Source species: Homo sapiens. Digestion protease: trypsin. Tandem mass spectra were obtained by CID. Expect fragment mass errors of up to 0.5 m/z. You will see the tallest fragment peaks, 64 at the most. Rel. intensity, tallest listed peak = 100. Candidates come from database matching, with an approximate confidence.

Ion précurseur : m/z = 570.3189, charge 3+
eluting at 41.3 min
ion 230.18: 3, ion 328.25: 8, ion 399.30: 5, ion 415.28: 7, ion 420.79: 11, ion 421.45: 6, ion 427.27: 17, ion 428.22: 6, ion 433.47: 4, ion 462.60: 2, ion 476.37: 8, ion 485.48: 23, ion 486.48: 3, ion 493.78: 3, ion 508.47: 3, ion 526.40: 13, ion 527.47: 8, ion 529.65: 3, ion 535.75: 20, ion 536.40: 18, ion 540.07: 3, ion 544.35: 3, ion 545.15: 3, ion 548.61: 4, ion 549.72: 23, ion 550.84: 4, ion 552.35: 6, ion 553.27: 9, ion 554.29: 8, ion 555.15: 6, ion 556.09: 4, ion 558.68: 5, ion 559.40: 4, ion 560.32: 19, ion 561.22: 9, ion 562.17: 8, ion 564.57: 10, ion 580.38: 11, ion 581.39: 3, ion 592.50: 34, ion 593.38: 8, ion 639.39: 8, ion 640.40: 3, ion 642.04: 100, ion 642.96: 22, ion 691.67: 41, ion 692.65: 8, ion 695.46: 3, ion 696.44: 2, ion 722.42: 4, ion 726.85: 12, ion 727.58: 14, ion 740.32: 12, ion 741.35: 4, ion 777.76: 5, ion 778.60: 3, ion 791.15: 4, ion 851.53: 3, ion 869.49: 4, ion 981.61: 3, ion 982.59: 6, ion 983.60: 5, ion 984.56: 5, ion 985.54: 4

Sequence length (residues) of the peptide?
Number of residues: 15.

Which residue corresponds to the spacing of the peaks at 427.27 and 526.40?
It works out to 99.13, which fits valine (V) (residue mass 99.07).

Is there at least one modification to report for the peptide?
Yes, record a TMT 6/10/11-plex tag on K15.

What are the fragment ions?
420.79: y5(2+)
535.75: y7(2+)
592.50: y8(2+)
642.04: y9(2+)
691.67: y10(2+)
726.85: y11(2+)
791.15: y13(2+)
328.25: b5
427.27: b6
526.40: b7
639.39: b8
740.32: b9
869.49: b10
564.57: p-H2O(3+)
428.22: b6 13C
640.40: b8 13C
741.35: b9 13C

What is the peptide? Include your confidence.
AGGAAVVITEPEHTK[+229.1629], 0.99

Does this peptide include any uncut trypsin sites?
No.

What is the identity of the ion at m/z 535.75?
m/z: 535.75 | Ion: y7(2+) | Description: the last 7 residues (TEPEHTK), charge 2+

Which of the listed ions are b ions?
b5, b6, b7, b8, b9 and b10.

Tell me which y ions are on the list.
y5, y7, y8, y9, y10, y11 and y13.